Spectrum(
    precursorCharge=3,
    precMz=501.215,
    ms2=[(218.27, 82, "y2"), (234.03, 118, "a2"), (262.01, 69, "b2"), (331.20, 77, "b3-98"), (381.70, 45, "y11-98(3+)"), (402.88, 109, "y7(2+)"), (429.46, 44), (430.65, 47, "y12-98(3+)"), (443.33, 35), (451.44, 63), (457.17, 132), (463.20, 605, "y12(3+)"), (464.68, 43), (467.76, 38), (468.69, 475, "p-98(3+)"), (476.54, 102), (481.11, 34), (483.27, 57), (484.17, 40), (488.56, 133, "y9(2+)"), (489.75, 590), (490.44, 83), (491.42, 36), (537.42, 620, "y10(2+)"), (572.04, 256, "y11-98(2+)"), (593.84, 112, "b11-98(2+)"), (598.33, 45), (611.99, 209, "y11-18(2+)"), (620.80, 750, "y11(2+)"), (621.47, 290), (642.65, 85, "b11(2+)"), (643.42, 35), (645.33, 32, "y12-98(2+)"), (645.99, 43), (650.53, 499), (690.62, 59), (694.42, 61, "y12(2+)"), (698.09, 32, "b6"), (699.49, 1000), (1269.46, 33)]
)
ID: NFS[Phospho]PGDVSDREAK, secure
Modified residues: phosphorylation on S3 | Calculated mass: 1500.6246 Da | Share of listed intensity explained: 54% | Backbone bonds with an ion: 6 of 12 | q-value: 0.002 | Precursor neutral mass: 1500.623 Da | Stretches of unproven order: G5-D6, V7-E11, A12-K13

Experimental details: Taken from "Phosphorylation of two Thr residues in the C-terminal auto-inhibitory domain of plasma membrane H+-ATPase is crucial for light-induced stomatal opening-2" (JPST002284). Organism(s): Arabidopsis thaliana. Peptides were produced with trypsin as the protease. Instrument of acquisition: LTQ Orbitrap. Fragment masses are of low resolution, good to about 0.5 m/z.